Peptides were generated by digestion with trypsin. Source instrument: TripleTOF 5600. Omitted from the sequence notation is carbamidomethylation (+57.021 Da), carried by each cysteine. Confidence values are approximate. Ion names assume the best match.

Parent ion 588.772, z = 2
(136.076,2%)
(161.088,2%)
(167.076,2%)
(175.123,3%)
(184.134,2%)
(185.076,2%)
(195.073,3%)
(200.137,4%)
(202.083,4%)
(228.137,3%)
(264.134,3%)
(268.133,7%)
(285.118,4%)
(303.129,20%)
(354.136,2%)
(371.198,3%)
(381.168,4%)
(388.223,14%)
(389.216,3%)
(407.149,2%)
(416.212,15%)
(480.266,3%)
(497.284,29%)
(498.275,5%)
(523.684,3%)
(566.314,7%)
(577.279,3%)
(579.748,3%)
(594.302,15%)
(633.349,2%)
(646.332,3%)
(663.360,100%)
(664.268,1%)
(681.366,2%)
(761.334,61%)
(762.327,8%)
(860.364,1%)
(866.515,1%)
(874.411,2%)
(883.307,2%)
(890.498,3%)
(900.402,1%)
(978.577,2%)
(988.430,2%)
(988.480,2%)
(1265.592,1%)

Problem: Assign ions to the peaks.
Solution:
  663.360 y6-H3PO4
  761.334 y6
  497.284 y4
  303.129 b3
  416.212 b4
  566.314 y5-H3PO4
  285.118 b3-H2O
  381.168 y6++
  202.083 int. SN
  890.498 y8-H3PO4
  480.266 y4-NH3
  874.411 y7
  988.480 y8

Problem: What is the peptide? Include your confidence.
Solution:
* TSNIPS(+79.97)PPQR, almost certain, 99%